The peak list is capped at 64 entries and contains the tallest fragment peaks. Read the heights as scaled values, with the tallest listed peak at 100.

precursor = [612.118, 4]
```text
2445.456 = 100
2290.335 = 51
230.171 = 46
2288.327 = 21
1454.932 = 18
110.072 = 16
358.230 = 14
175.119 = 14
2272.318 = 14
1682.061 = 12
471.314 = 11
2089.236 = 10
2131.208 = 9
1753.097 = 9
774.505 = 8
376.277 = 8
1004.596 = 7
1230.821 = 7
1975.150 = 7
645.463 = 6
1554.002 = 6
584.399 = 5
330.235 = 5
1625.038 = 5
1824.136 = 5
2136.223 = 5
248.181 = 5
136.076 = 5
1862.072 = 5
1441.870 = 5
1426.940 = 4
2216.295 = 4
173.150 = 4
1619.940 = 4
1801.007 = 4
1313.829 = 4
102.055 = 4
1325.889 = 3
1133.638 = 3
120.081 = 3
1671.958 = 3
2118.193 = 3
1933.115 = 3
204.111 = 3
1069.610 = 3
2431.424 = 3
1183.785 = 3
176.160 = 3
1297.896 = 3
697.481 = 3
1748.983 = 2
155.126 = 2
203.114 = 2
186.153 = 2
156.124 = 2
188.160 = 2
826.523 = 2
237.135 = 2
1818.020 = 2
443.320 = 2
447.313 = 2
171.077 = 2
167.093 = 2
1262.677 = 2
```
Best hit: [+229.1629]-QIILEK[+229.1629]EETEELK[+229.1629]R (confident)
Mods: a TMT 6/10/11-plex tag on the N-terminus, a TMT 6/10/11-plex tag on K6 and a TMT 6/10/11-plex tag on K13
Chemical formula: C100[13C]12H192N23[15N]3O33
Intensity explained: 50%
Cleavages seen: 11 of 13
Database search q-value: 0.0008
Order not fixed by the main ion series: T9-E10, L12-K13
Fragment matches: 175.119 y_1; 645.463 y_3; 774.505 y_4; 1004.596 y_6; 1133.638 y_7; 1262.677 y_8; 1619.940 y_9; 1748.983 y_10; 1862.072 y_11; 1975.150 y_12; 358.230 b_1; 471.314 b_2; 584.399 b_3; 697.481 b_4; 826.523 b_5; 1183.785 b_6; 1441.870 b_8; 1671.958 b_10; 1801.007 b_11; 330.235 a_1; 443.320 a_2; 2445.456 parent; 102.055 E immonium; 230.171 whole tag

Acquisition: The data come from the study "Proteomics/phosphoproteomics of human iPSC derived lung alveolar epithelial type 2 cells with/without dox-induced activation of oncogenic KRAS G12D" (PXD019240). Species: Homo sapiens. The sample: strain: iPSC line with NKX2-1 GFP and SFTPC tdTomato reporters; material: iPSC-derived alveolar epithelial type 2 cells; genotype: doxycycline-inducible KRAS G12D in AAVS1; extract: whole proteome; tmt mix: doxycycline vs vehicle. For digestion, trypsin was used. Spectra from Q Exactive HF-X. Multiply charged fragments may be listed at their singly charged m/z, since the data were charge-deconvoluted.